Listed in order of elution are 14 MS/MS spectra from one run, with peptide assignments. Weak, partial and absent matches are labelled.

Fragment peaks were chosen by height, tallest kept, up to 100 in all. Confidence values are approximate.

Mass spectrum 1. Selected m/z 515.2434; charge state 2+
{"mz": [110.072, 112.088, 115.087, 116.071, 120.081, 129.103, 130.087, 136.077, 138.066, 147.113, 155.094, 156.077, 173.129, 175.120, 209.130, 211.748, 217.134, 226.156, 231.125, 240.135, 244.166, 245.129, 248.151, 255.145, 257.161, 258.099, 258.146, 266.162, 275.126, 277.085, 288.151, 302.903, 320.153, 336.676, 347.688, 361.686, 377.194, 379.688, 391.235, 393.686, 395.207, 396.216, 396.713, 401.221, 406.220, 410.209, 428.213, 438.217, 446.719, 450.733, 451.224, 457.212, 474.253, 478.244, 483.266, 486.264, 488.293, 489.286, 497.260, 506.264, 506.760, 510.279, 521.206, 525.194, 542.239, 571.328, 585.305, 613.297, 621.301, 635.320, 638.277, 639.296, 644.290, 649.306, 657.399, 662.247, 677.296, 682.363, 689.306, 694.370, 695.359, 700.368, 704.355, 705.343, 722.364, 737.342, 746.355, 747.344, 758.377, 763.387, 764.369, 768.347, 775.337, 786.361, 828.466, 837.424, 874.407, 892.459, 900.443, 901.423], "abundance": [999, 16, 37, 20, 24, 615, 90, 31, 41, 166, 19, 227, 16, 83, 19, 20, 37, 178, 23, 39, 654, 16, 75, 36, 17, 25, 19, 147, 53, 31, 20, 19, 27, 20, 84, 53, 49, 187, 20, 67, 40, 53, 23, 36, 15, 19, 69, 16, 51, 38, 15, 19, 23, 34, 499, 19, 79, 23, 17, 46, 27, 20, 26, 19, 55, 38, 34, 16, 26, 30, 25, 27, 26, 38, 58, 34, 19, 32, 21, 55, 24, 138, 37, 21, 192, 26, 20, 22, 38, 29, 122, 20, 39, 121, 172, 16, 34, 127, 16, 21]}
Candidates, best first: no confident match

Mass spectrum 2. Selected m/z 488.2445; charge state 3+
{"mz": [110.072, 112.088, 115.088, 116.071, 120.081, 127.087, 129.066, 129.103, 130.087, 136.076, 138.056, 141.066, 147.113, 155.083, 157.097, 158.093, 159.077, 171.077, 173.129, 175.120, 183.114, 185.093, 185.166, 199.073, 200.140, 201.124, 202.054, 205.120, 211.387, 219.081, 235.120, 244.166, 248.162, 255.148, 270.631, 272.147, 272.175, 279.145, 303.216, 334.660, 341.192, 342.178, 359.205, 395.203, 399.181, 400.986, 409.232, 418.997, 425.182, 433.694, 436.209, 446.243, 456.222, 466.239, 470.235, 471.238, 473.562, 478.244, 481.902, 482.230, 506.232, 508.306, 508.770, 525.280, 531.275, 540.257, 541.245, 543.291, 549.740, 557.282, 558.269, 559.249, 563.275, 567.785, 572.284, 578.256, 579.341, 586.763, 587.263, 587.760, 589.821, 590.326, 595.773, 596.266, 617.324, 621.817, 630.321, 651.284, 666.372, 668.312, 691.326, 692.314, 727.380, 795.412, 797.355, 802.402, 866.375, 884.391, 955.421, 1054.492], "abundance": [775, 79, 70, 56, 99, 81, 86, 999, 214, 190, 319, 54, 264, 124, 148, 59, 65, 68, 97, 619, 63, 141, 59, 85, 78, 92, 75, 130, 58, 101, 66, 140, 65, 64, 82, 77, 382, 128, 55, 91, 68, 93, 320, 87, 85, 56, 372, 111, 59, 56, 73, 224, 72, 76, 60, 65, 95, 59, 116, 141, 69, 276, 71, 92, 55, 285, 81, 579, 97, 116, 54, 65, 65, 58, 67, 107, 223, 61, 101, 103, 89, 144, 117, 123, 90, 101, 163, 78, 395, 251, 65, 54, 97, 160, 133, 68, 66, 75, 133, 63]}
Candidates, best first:
#1 (+26)-NRNEQESAVHPR: moderate
What each peak is:
110.072	immonium H
112.088	immonium R-NH3
141.066	b1+
158.093	y1-NH3+
175.120	y1+
205.120	y3++
255.148	y2-NH3+
270.631	b4++
272.175	y2+
334.660	b5++
395.203	internal SAVH
399.181	b6++
409.232	y3+
433.694	b7-H2O++
508.306	y4+
540.257	b4+
579.341	y5+
587.760	b10-NH3++
651.284	b5-NH3+
666.372	y6+
668.312	b5+
795.412	y7+
797.355	b6+
866.375	b7-H2O+
884.391	b7+
955.421	b8+
1054.492	b9+

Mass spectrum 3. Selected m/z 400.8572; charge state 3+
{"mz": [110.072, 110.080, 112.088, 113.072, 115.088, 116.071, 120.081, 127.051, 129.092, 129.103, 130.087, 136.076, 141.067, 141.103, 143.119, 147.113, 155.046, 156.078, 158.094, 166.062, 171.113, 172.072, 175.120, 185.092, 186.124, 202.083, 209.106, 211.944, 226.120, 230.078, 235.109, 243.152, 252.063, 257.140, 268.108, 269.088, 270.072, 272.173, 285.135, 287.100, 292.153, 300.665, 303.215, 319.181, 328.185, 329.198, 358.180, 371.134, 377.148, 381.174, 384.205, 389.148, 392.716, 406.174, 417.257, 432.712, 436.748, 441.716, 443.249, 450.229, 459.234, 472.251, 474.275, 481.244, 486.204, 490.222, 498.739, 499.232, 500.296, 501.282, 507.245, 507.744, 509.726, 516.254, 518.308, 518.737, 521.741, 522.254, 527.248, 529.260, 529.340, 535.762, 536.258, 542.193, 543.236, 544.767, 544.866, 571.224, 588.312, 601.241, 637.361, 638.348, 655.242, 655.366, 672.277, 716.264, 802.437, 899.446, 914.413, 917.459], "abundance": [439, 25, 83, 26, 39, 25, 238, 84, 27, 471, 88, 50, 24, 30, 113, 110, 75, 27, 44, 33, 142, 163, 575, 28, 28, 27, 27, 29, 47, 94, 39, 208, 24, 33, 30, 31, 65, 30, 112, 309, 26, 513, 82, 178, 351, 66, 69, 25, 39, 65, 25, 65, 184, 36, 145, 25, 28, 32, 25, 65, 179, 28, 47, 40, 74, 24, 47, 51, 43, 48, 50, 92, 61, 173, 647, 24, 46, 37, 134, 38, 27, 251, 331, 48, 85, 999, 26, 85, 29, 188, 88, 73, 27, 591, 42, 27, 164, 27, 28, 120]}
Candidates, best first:
#1 (+26)-RGMDDDRGPR: moderate
What each peak is:
112.088	immonium R-NH3
158.094	y1-NH3+
175.120	y1+
243.152	y4++
272.173	y2+
292.153	y5-NH3++
300.665	y5++
329.198	y3+
358.180	y6++
509.726	y9++
601.241	b5+
716.264	b6+

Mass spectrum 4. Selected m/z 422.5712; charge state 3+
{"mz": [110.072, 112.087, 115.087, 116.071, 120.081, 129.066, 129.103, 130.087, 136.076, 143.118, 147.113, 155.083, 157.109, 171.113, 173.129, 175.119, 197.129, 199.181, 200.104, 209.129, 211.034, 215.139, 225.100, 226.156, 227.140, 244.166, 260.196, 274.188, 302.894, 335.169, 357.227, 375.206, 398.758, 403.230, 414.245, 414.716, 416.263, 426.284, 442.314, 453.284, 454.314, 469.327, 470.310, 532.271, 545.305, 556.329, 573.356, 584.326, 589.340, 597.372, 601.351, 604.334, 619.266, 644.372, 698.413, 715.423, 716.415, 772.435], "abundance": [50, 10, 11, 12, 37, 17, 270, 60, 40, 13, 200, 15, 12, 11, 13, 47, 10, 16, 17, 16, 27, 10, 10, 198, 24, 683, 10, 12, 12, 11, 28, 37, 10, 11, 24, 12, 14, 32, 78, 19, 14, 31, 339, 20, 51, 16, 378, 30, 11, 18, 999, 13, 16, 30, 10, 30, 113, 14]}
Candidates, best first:
#1 RVVLEHEEVR: moderate
What each peak is:
110.072	immonium H
112.087	immonium R-NH3
157.109	y1-H2O+
175.119	y1+
226.156	b4-NH3++
274.188	y2+
335.169	y5++
403.230	y3+
532.271	y4+
597.372	b5+
716.415	b6-H2O+

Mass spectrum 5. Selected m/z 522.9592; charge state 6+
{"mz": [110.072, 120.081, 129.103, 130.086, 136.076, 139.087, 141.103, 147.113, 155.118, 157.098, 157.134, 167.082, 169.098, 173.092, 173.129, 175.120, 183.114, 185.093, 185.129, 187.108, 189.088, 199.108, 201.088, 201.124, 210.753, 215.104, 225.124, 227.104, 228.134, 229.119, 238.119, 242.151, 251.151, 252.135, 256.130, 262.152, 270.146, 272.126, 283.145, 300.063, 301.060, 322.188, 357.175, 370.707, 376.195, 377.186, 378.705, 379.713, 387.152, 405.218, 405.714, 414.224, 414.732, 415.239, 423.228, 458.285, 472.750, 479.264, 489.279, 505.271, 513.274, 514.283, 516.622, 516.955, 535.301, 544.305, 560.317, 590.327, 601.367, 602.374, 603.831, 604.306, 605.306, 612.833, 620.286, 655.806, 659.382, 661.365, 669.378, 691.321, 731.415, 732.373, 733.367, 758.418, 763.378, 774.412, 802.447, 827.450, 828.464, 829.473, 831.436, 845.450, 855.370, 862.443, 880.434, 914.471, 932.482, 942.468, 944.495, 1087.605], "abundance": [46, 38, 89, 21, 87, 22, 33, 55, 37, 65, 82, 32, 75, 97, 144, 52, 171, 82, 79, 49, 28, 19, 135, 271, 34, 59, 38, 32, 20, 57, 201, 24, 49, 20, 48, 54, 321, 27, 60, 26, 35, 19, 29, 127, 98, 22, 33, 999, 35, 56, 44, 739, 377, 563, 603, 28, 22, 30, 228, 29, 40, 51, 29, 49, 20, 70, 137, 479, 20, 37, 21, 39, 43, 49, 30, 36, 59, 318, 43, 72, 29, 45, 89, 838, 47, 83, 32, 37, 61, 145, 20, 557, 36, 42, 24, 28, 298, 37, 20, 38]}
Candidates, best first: not identified

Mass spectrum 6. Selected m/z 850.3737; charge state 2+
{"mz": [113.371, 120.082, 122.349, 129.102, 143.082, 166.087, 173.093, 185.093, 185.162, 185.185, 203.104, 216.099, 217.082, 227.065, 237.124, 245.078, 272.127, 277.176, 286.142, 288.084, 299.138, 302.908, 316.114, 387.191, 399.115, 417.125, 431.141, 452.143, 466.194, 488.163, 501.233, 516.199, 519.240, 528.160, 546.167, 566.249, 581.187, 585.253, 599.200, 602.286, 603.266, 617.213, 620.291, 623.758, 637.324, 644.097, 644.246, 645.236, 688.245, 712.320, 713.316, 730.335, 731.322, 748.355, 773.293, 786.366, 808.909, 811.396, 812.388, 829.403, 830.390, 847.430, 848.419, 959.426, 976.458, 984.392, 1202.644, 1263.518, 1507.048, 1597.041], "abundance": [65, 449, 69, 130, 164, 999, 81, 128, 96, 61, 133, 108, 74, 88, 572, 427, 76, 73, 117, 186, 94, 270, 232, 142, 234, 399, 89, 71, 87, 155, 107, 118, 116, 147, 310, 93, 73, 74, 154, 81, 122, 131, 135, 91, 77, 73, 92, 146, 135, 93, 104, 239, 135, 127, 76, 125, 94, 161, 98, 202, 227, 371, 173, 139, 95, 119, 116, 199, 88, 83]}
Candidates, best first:
#1 TTTTNTQVEGDDEAAF: very high
Formula: C69H106N18O32 | Share of listed intensity explained: 60% | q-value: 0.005
What each peak is:
120.082	immonium F
143.082	internal AA
166.087	y1+
185.093	b2-H2O+
203.104	b2+
216.099	internal TN
217.082	internal DE-CO
227.065	internal DE-H2O
237.124	y2+
245.078	internal DE
272.127	internal EAA
286.142	b3-H2O+
288.084	internal GDD
316.114	internal DEA
387.191	b4-H2O+
417.125	internal EGDD
431.141	internal DDEA
501.233	b5-H2O+
519.240	b5+
602.286	b6-H2O+
603.266	b6-NH3+
620.291	b6+
730.335	b7-H2O+
731.322	b7-NH3+
748.355	b7+
829.403	b8-H2O+
830.390	b8-NH3+
847.430	b8+
959.426	b9-NH3+
976.458	b9+
1263.518	b12+

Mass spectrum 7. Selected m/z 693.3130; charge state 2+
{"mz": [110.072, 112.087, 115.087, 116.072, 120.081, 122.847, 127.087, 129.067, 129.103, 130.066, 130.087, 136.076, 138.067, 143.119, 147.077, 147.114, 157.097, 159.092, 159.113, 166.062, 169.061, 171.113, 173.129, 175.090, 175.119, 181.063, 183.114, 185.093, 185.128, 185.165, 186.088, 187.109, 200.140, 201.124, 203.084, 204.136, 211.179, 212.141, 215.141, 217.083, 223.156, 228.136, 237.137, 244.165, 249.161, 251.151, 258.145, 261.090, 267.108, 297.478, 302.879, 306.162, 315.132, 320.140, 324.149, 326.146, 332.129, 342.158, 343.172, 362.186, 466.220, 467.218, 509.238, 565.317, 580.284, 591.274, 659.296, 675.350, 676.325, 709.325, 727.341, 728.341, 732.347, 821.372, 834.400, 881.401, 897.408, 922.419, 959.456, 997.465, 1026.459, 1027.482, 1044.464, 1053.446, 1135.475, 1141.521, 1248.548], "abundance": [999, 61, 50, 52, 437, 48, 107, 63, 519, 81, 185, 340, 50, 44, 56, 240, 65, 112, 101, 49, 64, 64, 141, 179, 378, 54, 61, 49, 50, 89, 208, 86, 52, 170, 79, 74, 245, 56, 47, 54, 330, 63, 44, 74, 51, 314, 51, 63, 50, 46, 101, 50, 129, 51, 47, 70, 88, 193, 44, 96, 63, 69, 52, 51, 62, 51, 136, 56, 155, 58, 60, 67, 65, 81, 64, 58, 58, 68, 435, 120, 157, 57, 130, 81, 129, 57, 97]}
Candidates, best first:
#1 HLEEAFTSEHW: very high
Formula: C63H84N16O20 | Share of listed intensity explained: 33% | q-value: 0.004
What each peak is:
110.072	immonium H
120.081	immonium F
159.092	immonium W
223.156	a2+
251.151	b2+
324.149	y2-H2O+
342.158	y2+
362.186	b3-H2O+
509.238	b4+
580.284	b5+
591.274	b10++
709.325	b6-H2O+
727.341	b6+
897.408	b8-H2O+
1026.459	b9-H2O+
1044.464	b9+
1135.475	y9+
1248.548	y10+

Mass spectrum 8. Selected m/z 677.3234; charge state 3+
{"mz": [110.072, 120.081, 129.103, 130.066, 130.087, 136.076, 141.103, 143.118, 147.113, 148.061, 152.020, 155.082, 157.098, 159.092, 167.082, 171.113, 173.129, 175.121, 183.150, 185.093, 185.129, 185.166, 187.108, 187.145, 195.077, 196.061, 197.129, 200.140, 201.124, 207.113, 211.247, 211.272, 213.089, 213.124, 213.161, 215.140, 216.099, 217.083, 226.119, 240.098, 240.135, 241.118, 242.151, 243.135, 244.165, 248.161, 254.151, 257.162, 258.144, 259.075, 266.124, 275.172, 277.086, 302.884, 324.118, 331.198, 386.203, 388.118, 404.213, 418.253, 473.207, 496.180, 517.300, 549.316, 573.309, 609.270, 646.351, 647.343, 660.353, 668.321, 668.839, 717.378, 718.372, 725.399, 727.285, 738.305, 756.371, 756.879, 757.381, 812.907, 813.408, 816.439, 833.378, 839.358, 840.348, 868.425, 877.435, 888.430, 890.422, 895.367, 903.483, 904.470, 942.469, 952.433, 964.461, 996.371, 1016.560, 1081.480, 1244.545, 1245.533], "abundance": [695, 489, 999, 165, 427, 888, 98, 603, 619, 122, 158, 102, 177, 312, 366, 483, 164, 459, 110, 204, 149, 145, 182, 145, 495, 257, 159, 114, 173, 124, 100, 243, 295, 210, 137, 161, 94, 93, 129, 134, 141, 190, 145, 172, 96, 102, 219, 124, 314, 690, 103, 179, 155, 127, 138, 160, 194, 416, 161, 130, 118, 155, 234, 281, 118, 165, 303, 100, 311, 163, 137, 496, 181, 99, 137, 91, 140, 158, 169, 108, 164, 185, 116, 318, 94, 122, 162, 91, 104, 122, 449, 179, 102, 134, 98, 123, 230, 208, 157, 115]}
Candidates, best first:
#1 EM(ox)EIN(deam)DHQLSVAELEQK: high
#2 EM(ox)EINDHQ(deam)LSVAELEQK: very low
These differ only in where the modification sits.
Formula: C84H136N22O34S | Share of listed intensity explained: 38%
What each peak is for the first candidate:
110.072	immonium H
129.103	y1-H2O+
130.087	y1-NH3+
147.113	y1+
213.089	b2-CH4SO+
257.162	y2-H2O+
258.144	y2-NH3+
259.075	b2-H2O+
275.172	y2+
277.086	b2+
386.203	y3-H2O+
388.118	b3-H2O+
404.213	y3+
496.180	internal N(deam)DHQ
517.300	y4+
646.351	y5+
717.378	y6+
756.371	y13++
756.879	y13++ iso1
757.381	y13++ iso2
812.907	y14++
813.408	y14++ iso1
816.439	y7+
868.425	y15-H2O++
877.435	y15++
903.483	y8+
996.371	b8-H2O+
1016.560	y9+

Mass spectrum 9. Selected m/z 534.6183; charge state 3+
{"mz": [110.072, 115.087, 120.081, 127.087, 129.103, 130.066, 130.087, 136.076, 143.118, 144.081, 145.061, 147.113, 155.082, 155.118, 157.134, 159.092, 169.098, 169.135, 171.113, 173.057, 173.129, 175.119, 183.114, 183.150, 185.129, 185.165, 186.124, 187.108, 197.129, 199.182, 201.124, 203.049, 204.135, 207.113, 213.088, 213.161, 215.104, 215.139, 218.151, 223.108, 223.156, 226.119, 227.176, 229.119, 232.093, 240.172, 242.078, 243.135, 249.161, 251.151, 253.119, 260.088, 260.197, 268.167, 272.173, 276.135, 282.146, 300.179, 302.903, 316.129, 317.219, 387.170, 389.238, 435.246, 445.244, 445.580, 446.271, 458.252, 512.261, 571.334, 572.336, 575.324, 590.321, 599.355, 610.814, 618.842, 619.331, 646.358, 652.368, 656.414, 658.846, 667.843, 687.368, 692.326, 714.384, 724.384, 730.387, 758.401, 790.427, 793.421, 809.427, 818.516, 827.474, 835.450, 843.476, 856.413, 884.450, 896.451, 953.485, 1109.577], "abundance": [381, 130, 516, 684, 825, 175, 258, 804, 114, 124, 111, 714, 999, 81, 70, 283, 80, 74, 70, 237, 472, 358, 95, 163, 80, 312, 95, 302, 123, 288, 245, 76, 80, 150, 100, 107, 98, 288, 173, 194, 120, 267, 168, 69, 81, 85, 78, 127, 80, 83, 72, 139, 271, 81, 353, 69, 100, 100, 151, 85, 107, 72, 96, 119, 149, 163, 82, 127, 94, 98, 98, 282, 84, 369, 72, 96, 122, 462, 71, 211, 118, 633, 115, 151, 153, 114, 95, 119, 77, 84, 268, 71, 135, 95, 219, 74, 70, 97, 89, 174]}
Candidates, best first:
#1 GPLPQSFDKEWVAK: moderate
What each peak is:
120.081	immonium F
127.087	a2+
129.103	y1-H2O+
130.087	y1-NH3+
147.113	y1+
155.082	b2+
159.092	immonium W
201.124	y2-NH3+
218.151	y2+
240.172	a3+
268.167	b3+
317.219	y3+
658.846	y11-H2O++
667.843	y11++
724.384	y12++
953.485	b9-NH3+
1109.577	y9+

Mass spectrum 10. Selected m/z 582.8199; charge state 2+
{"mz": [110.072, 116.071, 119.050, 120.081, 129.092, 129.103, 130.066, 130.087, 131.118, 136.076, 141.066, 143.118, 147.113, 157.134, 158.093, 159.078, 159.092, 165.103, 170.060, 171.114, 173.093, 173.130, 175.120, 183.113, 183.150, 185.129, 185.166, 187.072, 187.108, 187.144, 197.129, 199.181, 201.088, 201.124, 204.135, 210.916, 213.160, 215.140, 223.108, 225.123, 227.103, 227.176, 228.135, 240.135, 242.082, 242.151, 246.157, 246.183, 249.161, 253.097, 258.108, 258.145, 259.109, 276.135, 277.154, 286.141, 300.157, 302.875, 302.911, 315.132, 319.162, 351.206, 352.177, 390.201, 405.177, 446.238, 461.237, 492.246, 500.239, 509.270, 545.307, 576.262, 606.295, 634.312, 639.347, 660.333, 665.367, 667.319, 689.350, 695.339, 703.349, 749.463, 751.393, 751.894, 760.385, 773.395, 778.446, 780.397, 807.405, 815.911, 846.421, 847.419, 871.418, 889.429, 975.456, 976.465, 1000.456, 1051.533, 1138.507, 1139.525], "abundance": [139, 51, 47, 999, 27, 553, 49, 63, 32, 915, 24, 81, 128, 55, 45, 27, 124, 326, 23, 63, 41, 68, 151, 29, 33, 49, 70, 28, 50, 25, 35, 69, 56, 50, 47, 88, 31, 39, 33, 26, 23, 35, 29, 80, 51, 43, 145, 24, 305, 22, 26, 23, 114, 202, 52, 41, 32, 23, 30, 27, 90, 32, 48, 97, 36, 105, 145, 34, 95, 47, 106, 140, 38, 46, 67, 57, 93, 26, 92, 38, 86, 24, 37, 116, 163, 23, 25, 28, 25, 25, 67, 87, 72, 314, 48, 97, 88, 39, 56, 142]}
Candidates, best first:
#1 LGDTLGVGTFGK: high
Formula: C52H85N13O17 | Share of listed intensity explained: 25% | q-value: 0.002
What each peak is:
120.081	immonium F
129.103	y1-H2O+
130.087	y1-NH3+
143.118	a2+
147.113	y1+
171.114	b2+
187.108	y2-NH3+
204.135	y2+
258.145	a3+
286.141	b3+
351.206	y3+
492.246	y5-NH3+
509.270	y5+
665.367	y7+
778.446	y8+
1051.533	y11+

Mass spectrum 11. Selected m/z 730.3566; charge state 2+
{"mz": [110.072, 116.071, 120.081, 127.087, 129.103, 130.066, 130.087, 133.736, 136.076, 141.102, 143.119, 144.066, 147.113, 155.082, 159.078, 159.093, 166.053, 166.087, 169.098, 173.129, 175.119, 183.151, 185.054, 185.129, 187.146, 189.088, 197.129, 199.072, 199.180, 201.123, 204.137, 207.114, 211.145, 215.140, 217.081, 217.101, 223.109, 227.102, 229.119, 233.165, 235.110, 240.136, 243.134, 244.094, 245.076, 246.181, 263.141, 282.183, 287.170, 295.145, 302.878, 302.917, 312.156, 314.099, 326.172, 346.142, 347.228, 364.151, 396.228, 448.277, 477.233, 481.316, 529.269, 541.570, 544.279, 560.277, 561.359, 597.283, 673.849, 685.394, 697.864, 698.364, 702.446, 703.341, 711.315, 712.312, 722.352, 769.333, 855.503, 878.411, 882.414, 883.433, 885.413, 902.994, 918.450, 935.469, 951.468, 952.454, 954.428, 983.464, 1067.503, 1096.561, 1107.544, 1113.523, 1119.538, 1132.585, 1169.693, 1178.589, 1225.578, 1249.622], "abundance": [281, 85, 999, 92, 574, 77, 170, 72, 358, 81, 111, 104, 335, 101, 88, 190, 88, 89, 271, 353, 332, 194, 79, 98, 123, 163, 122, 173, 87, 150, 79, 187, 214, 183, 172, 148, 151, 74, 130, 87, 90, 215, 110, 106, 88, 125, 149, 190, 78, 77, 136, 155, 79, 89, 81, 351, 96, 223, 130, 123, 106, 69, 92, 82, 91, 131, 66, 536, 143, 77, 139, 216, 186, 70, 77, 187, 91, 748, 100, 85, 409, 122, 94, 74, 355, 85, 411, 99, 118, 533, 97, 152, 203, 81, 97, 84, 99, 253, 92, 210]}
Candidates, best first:
#1 FSELTLGN(deam)AMGYR: high
Formula: C64H98N16O21S | Share of listed intensity explained: 33% | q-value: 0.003
What each peak is:
120.081	immonium F
136.076	immonium Y
175.119	y1+
207.114	a2+
217.101	b2-H2O+
235.110	b2+
244.094	internal GN(deam)A
346.142	b3-H2O+
364.151	b3+
477.233	b4+
560.277	b5-H2O+
597.283	y5+
712.312	y6+
769.333	y7+
882.414	y8+
983.464	y9+
1096.561	y10+
1225.578	y11+

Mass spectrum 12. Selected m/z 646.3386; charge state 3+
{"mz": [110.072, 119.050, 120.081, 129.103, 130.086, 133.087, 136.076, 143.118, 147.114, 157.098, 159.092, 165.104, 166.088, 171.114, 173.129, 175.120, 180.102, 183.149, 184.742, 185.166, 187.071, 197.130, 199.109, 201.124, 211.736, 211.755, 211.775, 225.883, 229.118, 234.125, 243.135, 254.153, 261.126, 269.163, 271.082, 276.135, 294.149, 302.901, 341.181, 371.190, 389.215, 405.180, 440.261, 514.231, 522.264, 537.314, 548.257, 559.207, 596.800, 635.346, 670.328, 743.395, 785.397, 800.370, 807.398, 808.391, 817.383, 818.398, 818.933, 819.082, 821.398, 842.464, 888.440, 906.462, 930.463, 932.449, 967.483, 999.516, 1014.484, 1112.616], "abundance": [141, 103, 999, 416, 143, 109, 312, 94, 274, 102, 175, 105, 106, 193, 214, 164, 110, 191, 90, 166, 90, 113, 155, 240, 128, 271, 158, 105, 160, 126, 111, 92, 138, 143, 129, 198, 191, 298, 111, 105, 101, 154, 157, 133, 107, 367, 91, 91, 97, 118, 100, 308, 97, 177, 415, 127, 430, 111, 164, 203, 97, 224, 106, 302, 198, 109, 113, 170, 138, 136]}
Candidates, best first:
#1 FQINADQLVVGDLVEM(ox)K isolated at M+2: very high
Formula: C85H139N21O28S | Share of listed intensity explained: 39% | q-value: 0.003
What each peak is:
120.081	immonium F
129.103	y1-H2O+
130.086	y1-NH3+
147.114	y1+
276.135	b2+
294.149	y2+
389.215	b3+
405.180	y3-H2O+
522.264	y4+
635.346	y5+
743.395	y7-CH4SO+
800.370	b7-NH3+
807.398	y7+
817.383	b7+
842.464	y8-CH4SO+
888.440	y8-H2O+
906.462	y8+
930.463	b8+

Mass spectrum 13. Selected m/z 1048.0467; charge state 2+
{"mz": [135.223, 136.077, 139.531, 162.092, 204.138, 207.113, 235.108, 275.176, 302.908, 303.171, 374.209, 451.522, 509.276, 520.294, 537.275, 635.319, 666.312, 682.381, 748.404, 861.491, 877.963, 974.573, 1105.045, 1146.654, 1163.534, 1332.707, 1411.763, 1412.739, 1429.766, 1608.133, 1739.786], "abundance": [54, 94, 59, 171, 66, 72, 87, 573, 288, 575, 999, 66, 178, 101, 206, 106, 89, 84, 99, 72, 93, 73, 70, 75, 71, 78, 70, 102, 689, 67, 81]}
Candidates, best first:
#1 (+26)-LYAYEPADTALLLDNMKK: high
Share of listed intensity explained: 79% | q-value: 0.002
What each peak is:
136.077	immonium Y
207.113	internal YA-CO
235.108	internal YA
275.176	a2+
303.171	b2+
374.209	b3+
509.276	a4+
520.294	y4+
537.275	b4+
635.319	y5+
666.312	b5+
748.404	y6+
861.491	y7+
974.573	y8+
1146.654	y10+
1332.707	y12+
1411.763	y13-H2O+
1412.739	y13-NH3+
1429.766	y13+

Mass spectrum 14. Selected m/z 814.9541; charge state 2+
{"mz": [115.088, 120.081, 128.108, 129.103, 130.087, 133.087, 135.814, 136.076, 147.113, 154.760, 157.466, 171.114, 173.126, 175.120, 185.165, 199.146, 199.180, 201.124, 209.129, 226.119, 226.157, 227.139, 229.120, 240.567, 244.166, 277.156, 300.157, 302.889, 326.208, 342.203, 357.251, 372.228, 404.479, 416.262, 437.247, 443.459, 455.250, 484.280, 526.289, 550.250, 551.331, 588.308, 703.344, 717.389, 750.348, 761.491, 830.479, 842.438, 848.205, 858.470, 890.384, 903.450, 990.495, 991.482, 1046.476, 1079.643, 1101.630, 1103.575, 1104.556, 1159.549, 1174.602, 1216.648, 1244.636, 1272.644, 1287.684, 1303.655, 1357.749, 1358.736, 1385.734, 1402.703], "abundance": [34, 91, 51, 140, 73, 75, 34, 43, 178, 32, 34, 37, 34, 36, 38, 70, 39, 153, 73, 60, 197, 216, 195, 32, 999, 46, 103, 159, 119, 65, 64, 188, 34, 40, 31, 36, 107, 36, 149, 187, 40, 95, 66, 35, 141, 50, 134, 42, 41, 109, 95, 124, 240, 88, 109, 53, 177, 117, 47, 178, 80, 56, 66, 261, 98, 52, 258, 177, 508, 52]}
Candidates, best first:
#1 DLLADPQDVGLLLPK, carrying a sodium ion in place of a proton (+21.982 Da) at an undetermined site: high
What each peak is:
129.103	y1-H2O+
130.087	y1-NH3+
147.113	y1+
171.114	internal GL
201.124	a2+
226.119	internal PQ
226.157	y2-H2O+
227.139	y2-NH3+
229.120	b2+
244.166	y2+
342.203	b3+
357.251	y3+
550.250	b5+
890.384	b8+
1046.476	b10+
1079.643	y10+
1159.549	b11+
1216.648	y11+
1272.644	b12+
1287.684	y12+
1385.734	b13+

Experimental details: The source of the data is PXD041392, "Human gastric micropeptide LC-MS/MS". Taxonomy: Homo sapiens. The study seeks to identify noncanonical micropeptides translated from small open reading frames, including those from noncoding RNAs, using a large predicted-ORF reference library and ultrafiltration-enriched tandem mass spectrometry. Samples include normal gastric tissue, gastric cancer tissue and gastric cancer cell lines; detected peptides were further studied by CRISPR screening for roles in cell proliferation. Protein cleavage by trypsin. The fragmentation method was HCD, and the measurements were made on Orbitrap Fusion Lumos.